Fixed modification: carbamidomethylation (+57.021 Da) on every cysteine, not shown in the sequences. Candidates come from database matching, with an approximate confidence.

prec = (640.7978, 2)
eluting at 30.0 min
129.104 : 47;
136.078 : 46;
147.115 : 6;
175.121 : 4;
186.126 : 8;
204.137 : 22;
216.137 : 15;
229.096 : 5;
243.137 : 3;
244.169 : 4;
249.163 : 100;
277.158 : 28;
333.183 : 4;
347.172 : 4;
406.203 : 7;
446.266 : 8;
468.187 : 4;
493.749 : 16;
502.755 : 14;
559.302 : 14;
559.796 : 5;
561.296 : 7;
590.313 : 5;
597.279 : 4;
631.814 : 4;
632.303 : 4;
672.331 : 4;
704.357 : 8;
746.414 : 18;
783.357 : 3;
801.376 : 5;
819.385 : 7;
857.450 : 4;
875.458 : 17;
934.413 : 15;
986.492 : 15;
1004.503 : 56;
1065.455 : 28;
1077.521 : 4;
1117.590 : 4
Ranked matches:
1) SKMDDNGWTAR	0.99
Modified residues: none | Monoisotopic mass: 1279.5615 Da | Precursor error: +15.2 ppm | Bond coverage: 7 of 10 | Residues whose order the peaks leave open: G7-A10
Matched peaks: y1 at 175.121, b2 at 216.137, y5 at 590.313, y10++ at 597.279, y6 at 704.357, y7-H2O at 801.376, y7 at 819.385, y8 at 934.413, y9 at 1065.455
Likely interfering peptide: YIEEGKDLEGK (2+), giving y1 at 147.115, y2 at 204.137, b2 at 277.158, y3 at 333.183, b3 at 406.203, y4 at 446.266, y5 at 561.296, y7 at 746.414, y8 at 875.458, y9 at 1004.503, b9 at 1077.521, y10 at 1117.590

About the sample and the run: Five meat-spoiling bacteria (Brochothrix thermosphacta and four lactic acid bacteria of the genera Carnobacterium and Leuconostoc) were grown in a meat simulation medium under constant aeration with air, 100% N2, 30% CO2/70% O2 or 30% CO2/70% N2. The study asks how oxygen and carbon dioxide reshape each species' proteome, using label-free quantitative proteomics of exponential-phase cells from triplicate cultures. Conditions of this sample: material: bacterial cells; medium: meat simulation medium; time: exponential growth phase. Proteins were digested with trypsin. MS2 spectra: HCD, acquired on Q Exactive HF-X.